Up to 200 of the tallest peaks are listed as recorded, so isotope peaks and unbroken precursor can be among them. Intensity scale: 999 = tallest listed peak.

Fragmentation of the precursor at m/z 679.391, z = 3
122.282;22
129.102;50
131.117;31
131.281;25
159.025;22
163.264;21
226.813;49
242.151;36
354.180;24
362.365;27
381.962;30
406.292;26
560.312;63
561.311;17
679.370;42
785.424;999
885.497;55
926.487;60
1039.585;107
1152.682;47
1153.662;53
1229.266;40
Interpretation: LQEGTKPTALLVPQQGVTR
Probability correct: 90%
Competing matches: none
Chemical formula: C89H154N26O28
Backbone bonds with an ion: 6 of 18
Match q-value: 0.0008
Fragment annotation: b2 (242.15); int PQQ (354.18); y5 (560.31); y5 isotope (561.31); y7 (785.42); b9 (926.49); b10 (1039.59); b11 (1152.68)

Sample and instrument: The biological material was derived from Salmonella enterica subsp. enterica serovar Typhimurium str. SL1344. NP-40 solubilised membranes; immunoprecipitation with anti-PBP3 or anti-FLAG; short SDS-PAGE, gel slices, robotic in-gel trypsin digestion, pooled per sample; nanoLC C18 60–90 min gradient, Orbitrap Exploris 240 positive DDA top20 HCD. Experimental condition: strain: SL1344; material: membrane protein pull-down; genotype: deletion of PBP3SAL; medium: LB pH 4.6; time: mid-exponential phase; extract: NP-40 solubilised membrane proteins. The peptides result from digestion with trypsin. Instrument for these spectra: Orbitrap Exploris 240.